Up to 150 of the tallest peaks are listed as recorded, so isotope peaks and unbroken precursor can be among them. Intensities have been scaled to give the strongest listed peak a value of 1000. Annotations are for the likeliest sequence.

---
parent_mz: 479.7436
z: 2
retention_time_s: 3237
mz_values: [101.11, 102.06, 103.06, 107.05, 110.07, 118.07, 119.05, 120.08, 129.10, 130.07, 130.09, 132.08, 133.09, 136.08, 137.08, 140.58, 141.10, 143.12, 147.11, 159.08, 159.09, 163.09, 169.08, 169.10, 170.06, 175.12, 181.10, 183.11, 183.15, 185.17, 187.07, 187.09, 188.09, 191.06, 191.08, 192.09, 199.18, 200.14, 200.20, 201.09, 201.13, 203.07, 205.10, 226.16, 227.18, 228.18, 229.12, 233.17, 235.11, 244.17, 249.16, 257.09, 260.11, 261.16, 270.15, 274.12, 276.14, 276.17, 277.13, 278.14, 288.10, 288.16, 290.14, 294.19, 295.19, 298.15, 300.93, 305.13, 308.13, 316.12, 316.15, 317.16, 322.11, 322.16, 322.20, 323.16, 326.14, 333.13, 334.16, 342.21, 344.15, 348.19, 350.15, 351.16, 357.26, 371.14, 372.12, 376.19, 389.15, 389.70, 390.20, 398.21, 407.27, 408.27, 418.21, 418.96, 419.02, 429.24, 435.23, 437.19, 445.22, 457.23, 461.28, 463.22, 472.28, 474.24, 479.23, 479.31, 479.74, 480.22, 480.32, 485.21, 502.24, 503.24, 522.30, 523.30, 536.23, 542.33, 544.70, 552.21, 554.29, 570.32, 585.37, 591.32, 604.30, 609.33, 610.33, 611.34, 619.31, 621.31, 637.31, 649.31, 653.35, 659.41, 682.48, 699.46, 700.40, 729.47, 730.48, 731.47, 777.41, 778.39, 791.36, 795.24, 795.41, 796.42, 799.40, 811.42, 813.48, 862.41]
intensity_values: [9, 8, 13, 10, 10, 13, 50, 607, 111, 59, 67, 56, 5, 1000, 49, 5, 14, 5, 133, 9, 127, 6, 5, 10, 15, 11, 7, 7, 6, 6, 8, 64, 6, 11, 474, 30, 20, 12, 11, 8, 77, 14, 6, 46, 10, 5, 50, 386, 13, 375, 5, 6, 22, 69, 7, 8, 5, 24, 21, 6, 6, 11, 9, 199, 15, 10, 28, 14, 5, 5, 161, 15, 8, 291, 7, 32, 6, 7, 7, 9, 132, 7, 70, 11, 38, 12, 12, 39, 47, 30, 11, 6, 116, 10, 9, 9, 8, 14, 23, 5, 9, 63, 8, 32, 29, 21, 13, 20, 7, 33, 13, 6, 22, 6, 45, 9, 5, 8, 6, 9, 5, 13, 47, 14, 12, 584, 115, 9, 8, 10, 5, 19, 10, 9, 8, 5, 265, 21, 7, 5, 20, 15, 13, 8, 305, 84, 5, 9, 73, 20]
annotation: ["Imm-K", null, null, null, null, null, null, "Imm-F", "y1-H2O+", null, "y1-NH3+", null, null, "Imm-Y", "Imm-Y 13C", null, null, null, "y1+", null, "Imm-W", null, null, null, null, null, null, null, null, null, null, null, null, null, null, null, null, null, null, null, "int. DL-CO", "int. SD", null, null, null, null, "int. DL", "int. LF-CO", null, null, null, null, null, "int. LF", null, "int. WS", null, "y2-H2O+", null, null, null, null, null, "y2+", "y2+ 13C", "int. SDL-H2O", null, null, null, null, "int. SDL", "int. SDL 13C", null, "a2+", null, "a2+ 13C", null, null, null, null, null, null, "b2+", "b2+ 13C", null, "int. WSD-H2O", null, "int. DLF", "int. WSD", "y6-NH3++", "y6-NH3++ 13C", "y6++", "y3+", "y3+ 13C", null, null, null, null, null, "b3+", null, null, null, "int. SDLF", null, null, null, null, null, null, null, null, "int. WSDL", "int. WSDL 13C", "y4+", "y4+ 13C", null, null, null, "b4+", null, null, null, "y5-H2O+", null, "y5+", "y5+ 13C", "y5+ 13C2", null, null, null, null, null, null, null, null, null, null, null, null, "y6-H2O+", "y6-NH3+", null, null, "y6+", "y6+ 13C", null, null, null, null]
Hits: {"YWSDLFK": 0.99}
PTMs: none; Chemical formula: C48H63N9O12; Error: +13.6 ppm; Share of listed intensity explained: 65%; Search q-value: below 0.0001; Stretches of unproven order: none

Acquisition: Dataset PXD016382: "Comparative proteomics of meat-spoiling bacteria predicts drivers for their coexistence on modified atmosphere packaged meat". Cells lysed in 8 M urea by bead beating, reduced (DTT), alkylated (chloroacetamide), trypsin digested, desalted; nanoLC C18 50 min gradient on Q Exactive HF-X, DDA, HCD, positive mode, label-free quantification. The sample: material: bacterial cells; medium: meat simulation medium; time: exponential growth phase. Proteolysis: trypsin. The instrument was Q Exactive HF-X, and the fragmentation method was HCD.